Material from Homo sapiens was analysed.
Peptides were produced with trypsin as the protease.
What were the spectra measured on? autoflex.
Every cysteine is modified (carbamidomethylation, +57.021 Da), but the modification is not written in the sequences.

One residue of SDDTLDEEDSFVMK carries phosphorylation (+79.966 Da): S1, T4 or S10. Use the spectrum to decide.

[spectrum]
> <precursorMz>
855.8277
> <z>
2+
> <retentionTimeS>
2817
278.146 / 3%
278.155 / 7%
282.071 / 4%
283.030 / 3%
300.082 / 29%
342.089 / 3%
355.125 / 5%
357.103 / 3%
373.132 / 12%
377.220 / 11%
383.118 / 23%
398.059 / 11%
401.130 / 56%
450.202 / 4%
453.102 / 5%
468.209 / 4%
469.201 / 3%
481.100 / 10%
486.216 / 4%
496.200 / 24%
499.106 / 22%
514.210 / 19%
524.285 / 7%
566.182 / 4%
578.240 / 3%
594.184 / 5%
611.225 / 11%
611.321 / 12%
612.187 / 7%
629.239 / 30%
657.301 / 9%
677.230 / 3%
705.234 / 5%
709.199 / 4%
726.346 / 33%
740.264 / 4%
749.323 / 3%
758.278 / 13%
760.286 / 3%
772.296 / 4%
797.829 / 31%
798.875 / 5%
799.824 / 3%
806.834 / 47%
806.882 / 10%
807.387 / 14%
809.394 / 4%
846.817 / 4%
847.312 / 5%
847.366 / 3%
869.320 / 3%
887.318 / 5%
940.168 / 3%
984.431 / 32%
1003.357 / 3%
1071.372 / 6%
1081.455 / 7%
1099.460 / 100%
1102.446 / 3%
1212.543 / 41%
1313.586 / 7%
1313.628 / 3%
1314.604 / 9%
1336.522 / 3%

Modification at S1 explains b3 at 398.059, y11²⁺ at 657.301 and y11 at 1313.586; modification at T4 does not. With the modification on S1 there is a fit to y6 at 726.346, y9 at 1099.460 and y10 at 1212.543; with it on S10 there is not. The site is S1: S[+79.9663]DDTLDEEDSFVMK.

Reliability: 0.99
Peak annotations: 278.155 y2 | 377.220 y3 | 524.285 y4 | 611.321 y5 | 726.346 y6 | 984.431 y8 | 1099.460 y9 | 1212.543 y10 | 1313.586 y11 | 657.301 y11²⁺ | 283.030 b2 | 398.059 b3 | 499.106 b4 | 612.187 b5 | 1081.455 y9-H2O | 300.082 b3-H3PO4 | 401.130 b4-H3PO4 | 481.100 b4-H2O | 514.210 b5-H3PO4 | 594.184 b5-H2O | 629.239 b6-H3PO4 | 709.199 b6-H2O | 758.278 b7-H3PO4 | 887.318 b8-H3PO4 | 806.834 parent-H3PO4²⁺ | 846.817 parent-H2O²⁺ | 847.312 parent-NH3²⁺